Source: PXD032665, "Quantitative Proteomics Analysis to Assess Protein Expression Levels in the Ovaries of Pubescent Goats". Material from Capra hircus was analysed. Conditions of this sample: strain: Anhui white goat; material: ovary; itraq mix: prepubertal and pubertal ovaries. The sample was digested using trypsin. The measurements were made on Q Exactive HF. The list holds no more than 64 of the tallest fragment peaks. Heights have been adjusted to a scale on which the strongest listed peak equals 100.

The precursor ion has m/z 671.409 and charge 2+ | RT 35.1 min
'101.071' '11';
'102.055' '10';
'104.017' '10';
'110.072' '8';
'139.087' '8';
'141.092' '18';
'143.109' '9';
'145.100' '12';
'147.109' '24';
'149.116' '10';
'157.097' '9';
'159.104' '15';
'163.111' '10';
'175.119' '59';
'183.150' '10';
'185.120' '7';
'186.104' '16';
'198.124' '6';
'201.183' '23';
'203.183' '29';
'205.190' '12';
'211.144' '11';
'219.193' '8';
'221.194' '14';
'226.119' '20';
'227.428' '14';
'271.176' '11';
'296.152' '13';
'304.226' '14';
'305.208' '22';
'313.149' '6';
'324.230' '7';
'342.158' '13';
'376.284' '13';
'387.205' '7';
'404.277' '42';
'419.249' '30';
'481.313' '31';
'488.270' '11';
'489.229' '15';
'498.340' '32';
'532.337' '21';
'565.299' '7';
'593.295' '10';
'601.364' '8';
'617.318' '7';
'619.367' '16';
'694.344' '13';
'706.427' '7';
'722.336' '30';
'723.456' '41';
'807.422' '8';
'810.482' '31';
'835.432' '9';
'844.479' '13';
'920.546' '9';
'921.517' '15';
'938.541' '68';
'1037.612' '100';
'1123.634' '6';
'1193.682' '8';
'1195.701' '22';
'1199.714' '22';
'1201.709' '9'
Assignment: (itraq8)-VQSPQPLLR (98%)
Calculated mass: 1340.8083 Da | Share of listed intensity explained: 43% | Backbone bonds with an ion: 5 of 8 | Residues the ladder does not order: P4-Q5, P6-L8
Peaks accounted for:
- 175.12: y1
- 498.34: y4
- 723.46: y6
- 810.48: y7
- 938.54: y8
- 404.28: b1
- 532.34: b2
- 619.37: b3
- 844.48: b5
- 271.18: y2-NH3
- 481.31: y4-NH3
- 706.43: y6-NH3
- 920.55: y8-H2O
- 921.52: y8-NH3
- 601.36: b3-H2O
- 376.28: a1
- 183.15: int(PL-CO)
- 198.12: int(PQ-CO)
- 211.14: int(PL)
- 226.12: int(PQ)
- 313.15: int(QSP)
- 324.23: int(PLL)
- 101.07: imm. Q